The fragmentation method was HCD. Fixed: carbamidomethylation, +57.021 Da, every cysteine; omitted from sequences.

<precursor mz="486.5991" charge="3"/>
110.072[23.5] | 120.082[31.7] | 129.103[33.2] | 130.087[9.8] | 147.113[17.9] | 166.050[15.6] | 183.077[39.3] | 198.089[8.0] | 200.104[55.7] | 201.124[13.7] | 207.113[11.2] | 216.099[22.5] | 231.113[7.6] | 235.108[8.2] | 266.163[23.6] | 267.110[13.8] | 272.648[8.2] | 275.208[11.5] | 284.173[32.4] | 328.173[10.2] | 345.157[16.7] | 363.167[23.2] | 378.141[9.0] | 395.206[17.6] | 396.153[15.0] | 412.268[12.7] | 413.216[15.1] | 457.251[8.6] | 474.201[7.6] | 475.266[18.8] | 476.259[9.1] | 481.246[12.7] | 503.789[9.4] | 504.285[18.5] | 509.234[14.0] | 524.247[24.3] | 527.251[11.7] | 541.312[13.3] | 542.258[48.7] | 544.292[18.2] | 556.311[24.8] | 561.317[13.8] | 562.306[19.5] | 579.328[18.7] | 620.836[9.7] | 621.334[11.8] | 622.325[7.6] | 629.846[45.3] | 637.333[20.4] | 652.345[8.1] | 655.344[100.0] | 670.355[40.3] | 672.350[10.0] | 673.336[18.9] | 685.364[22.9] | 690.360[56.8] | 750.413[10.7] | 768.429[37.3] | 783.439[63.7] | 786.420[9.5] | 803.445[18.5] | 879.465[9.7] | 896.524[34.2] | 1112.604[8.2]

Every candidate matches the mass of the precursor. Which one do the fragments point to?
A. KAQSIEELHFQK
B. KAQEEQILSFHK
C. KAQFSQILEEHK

KAQFSQILEEHK, candidate C. In terms of matched b and y ions, the counts are 1 for A, 2 for B and 12 for C.

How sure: confident, 99%
Ion assignments:
y1: 147.113
y2: 284.173
y3: 413.216
y3^2: 207.113
y4: 542.258
y5: 655.344
y5^2: 328.173
y6: 768.429
b4: 475.266
b5: 562.306
b6: 690.360
b7: 803.445
y1-H2O: 129.103
y1-NH3: 130.087
y2-H2O: 266.163
y3-H2O: 395.206
y4-H2O: 524.247
y5-H2O: 637.333
y6-H2O: 750.413
y7-NH3: 879.465
b5-H2O: 544.292
b5-H2O^2: 272.648
b6-H2O: 672.350
b6-NH3: 673.336
b7-NH3: 786.420
internal-SQ-H2O: 198.089
internal-AQ: 200.104
internal-SQ: 216.099
internal-FS: 235.108
internal-EH: 267.110
internal-QFS-H2O: 345.157
internal-QFS: 363.167
internal-EEH-H2O: 378.141
internal-EEH: 396.153
Imm-H: 110.072
Imm-F: 120.082